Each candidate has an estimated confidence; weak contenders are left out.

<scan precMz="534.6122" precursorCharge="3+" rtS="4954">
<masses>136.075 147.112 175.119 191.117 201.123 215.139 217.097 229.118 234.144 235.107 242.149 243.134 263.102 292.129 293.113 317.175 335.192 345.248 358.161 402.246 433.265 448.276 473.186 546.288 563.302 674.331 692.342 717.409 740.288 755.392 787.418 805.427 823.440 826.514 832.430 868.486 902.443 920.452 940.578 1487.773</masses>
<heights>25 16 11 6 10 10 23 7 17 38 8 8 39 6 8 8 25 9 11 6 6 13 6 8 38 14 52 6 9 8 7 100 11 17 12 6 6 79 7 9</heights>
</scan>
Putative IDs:
  NPADIMKDTENILK	90%
PTMs: none
Intensity explained: 7%
Backbone bonds with an ion: 5 of 13
Observed mass: 1600.815 Da
Ions assigned:
ion	m/z
y1	147.112
y9^2	546.288
y6	717.409
y7	832.430
y13	1487.773

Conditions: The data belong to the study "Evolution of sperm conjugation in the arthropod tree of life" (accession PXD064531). The study traces how sperm conjugation evolved across arthropods and uses comparative proteomics of spermatostyles (sperm conjugate structures) from true bugs to test for molecular convergence with beetles. Spermatostyles pooled from several males were prepared in two replicate samples per species, each split into four gel slices. Experimental condition: organism: Cuerna striata; material: spermatostyles (pooled from several males); extract: SDS-PAGE gel slice, in-gel tryptic digest; fraction: gel slice 2. The proteins underwent trypsin digestion. Analysis was carried out on Orbitrap Fusion Lumos.